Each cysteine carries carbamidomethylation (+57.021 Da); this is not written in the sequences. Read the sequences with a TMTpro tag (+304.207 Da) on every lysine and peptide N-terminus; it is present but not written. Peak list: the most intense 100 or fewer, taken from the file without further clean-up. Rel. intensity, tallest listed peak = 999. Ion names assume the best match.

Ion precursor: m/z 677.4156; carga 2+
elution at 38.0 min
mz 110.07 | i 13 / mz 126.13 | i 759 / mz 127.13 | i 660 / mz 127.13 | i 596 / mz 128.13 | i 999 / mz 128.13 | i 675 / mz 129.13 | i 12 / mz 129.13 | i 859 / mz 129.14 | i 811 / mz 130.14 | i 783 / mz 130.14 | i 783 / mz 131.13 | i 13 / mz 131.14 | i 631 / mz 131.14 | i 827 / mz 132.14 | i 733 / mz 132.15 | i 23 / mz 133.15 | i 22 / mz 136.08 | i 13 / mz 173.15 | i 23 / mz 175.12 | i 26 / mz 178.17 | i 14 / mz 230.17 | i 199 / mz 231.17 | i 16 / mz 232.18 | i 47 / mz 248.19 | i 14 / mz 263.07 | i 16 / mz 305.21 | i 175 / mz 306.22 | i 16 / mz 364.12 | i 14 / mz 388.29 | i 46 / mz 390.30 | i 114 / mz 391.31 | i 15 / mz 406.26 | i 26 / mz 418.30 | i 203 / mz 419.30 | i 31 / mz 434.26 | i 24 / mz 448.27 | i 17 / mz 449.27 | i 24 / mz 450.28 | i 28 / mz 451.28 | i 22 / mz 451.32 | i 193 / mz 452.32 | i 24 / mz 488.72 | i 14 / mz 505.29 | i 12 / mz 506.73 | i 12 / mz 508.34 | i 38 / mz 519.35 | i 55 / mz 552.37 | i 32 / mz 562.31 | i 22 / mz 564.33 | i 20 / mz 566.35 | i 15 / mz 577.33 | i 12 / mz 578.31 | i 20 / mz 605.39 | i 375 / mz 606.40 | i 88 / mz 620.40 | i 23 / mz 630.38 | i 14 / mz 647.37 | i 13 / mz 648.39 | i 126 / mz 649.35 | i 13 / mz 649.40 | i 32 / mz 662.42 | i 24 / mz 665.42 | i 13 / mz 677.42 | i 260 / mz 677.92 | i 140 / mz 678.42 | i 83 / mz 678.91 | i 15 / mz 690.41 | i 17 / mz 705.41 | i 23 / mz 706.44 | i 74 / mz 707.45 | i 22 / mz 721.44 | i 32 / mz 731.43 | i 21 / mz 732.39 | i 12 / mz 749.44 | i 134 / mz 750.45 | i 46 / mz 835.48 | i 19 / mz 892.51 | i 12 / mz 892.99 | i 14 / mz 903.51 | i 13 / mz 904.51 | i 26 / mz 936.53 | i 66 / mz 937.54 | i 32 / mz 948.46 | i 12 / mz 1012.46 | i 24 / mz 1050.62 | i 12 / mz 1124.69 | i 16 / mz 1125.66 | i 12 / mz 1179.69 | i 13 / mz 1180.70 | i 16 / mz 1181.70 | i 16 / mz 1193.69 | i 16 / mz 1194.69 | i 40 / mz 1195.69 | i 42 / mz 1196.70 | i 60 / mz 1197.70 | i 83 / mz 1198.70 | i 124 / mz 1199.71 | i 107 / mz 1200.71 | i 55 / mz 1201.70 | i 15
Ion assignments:
  126.13 tag reporter
  127.13 tag reporter
  127.13 tag reporter
  128.13 tag reporter
  128.13 tag reporter
  129.13 tag reporter
  129.13 tag reporter
  129.14 tag reporter
  130.14 tag reporter
  130.14 tag reporter
  131.13 tag reporter
  131.14 tag reporter
  131.14 tag reporter
  132.14 tag reporter
  132.15 tag reporter
  133.15 tag reporter
  305.21 whole tag
  306.22 whole tag isotope
  390.30 a1
  391.31 a1 isotope
  418.30 b1
  419.30 b1 isotope
  451.32 y1
  452.32 y1 isotope
  508.34 y2
  519.35 b2
  605.39 y3
  606.40 y3 isotope
  620.40 a3
  630.38 b3-H2O
  648.39 b3
  649.40 b3 isotope
  677.42 prec++
  677.92 prec++ isotope
  678.42 prec++ 2nd isotope
  678.91 prec++ 3rd isotope
  706.44 y4
  707.45 y4 isotope
  721.44 a4
  731.43 b4-H2O
  749.44 b4
  835.48 y5
  903.51 b6
  936.53 y6
  937.54 y6 isotope
Sequence: ITETPGK (99%)
Mods: only the fixed ones | Matched intensity: 88% | Cleavages seen: 6 of 6 | Measured neutral mass: 1352.817 Da | Residues whose order the peaks leave open: none

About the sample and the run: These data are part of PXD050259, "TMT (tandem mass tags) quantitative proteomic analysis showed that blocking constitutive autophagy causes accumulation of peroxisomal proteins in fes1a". Taxonomy: Arabidopsis thaliana. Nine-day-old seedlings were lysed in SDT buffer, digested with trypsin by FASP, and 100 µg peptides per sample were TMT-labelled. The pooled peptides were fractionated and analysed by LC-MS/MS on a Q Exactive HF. The sample: material: seedlings; medium: MS solid medium. Protease for the digest: trypsin. For these measurements the instrument was Q Exactive HF and fragmentation was done by HCD.